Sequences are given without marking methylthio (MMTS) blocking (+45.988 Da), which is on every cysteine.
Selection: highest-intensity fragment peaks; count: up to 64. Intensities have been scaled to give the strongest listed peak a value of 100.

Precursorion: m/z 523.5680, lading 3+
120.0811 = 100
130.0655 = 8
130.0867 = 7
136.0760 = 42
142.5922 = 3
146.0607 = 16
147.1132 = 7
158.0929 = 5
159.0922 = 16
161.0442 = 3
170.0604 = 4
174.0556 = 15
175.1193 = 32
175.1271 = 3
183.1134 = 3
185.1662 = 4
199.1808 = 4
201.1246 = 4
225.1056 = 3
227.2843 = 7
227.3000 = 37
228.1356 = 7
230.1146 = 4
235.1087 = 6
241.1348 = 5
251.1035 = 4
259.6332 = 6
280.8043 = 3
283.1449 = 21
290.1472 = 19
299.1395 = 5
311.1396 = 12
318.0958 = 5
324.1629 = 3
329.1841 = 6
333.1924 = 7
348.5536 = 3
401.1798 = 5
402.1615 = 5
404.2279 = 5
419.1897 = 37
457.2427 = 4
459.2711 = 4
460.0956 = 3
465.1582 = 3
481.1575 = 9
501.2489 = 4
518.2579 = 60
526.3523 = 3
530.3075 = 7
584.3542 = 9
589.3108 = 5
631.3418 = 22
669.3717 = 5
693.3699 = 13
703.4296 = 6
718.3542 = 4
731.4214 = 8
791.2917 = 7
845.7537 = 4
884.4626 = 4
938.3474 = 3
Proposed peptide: FYYSDDFLVEDR, probability 0.99
Molecular formula: C73H97N15O24 | Calculated mass: 1567.6831 Da | Precursor error: -0.6 ppm | Backbone bonds with an ion: 7 of 11 | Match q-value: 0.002
Ion assignments: imm(F) 120.0811; imm(Y) 136.0760; y1-NH3+ 158.0929; y1+ 175.1193; internal YS 251.1035; y4++ 259.6332; a2+ 283.1449; y2+ 290.1472; b2+ 311.1396; internal SDD 318.0958; y3-H2O+ 401.1798; y3-NH3+ 402.1615; y3+ 419.1897; internal YSDD 481.1575; y4+ 518.2579; y5+ 631.3418; b6+ 791.2917

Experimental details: The biological material was derived from Arabidopsis thaliana. Experimental condition: strain: Col-0; material: seedlings, 7-day-old; extract: streptavidin pull-down of biotinylated proteins, on-bead trypsin digest. The proteins were cleaved with trypsin. How were the spectra acquired? On Orbitrap Exploris 480, using HCD.